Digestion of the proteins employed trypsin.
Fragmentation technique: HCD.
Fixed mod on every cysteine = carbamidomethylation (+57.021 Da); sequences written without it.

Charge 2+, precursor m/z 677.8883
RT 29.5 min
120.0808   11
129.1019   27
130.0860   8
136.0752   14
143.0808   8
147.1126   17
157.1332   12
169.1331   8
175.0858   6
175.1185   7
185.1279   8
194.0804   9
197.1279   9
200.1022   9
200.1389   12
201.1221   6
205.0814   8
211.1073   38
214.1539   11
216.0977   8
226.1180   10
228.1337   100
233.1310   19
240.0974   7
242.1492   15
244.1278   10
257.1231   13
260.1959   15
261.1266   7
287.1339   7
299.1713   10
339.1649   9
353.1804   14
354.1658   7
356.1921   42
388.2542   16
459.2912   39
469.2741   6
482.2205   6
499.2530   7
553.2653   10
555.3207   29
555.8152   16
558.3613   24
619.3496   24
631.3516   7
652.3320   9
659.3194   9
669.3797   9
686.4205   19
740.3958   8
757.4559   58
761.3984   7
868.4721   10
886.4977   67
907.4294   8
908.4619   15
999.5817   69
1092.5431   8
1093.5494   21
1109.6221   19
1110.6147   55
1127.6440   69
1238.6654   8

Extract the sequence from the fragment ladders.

A neutral mass of 1353.762 Da follows from the precursor at m/z 677.8883 with charge 2+.

The y series goes from the C-terminus, and its starting value is water plus a proton (19.018):
y1 147.1126: +128.0948 = K
y2 260.1959: +113.0833 = L/I
y3 388.2542: +128.0583 = Q
y4 459.2912: +71.0370 = A
y5 558.3613: +99.0701 = V
y6 686.4205: +128.0592 = Q
y7 757.4559: +71.0354 = A
y8 886.4977: +129.0418 = E
y9 999.5817: +113.0840 = L/I
y10 1127.6440: +128.0623 = Q
Remaining mass between the last y ion and MH+: 227.13 = perhaps A + R, or L/I + N, or Q + V (order unknown)

b ladder as read from the N-terminus, with a proton (1.007) as the base:
b2 228.1337: +227.1264 = perhaps A + R, or L/I + N, or Q + V (order unknown)
b3 356.1921: +128.0584 = Q
b4 469.2741: +113.0820 = L/I

Combined: [227.1264 Da]QLEAQVAQLK. These steps give only the mass of each gap. Any L could be I.

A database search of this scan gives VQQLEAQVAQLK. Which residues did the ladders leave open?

VQ weighs 227.127, for the gap of 227.1264.
The whole peptide comes to 1353.762 Da, against 1353.762 measured.

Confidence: very strong, 99%
Peak identities: 129.1019 is y1-H2O, 130.0860 is y1-NH3, 147.1126 is y1, 200.1022 is int AQ, 200.1389 is a2, 211.1073 is b2-NH3, 214.1539 is int QL-CO, 228.1337 is b2, 242.1492 is int QL, 257.1231 is int QQ, 260.1959 is y2, 299.1713 is int AQV, 339.1649 is b3-NH3, 356.1921 is b3, 388.2542 is y3, 459.2912 is y4, 469.2741 is b4, 499.2530 is int QQLE, 555.3207 is y10-H2O²⁺, 555.8152 is y10-NH3²⁺, 558.3613 is y5, 619.3496 is y11-H2O²⁺, 652.3320 is b6-NH3, 669.3797 is precursor-NH3²⁺, 686.4205 is y6, 757.4559 is y7, 886.4977 is y8, 999.5817 is y9, 1109.6221 is y10-H2O, 1110.6147 is y10-NH3, 1127.6440 is y10, 1238.6654 is y11-NH3